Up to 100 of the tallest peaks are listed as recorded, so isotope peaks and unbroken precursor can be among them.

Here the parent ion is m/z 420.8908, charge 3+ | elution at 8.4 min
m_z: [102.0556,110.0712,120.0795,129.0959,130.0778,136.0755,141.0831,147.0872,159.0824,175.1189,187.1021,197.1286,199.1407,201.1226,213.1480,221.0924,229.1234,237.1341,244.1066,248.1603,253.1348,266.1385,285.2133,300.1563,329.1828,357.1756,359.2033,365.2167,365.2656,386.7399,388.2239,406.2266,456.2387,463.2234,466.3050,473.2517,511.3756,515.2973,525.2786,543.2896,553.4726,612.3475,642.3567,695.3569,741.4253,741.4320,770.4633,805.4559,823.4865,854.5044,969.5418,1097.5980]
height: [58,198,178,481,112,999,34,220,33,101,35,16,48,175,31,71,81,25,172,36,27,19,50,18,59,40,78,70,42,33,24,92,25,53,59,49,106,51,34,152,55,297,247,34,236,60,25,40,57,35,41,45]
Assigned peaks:
248.1603: y2
406.2266: y4
543.2896: y5
642.3567: y6
741.4253: y7
854.5044: y8
969.5418: y9
1097.5980: y11
221.0924: b2
388.2239: y4-H2O
525.2786: y5-H2O
237.1341: int. VH
300.1563: int. ADI
357.1756: int. GADI
110.0712: imm(H)
136.0755: imm(Y)
Proposed sequence: YGADIVVHSATK
Estimated confidence: high
Molecular formula: C56H89N15O18 | Calculated monoisotopic mass: 1259.6510 Da | Explained intensity: 43% | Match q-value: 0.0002 | Observed mass: 1259.651 Da | Order not fixed by the main ion series: S9-A10, T11-K12

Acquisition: Cleaved with trypsin.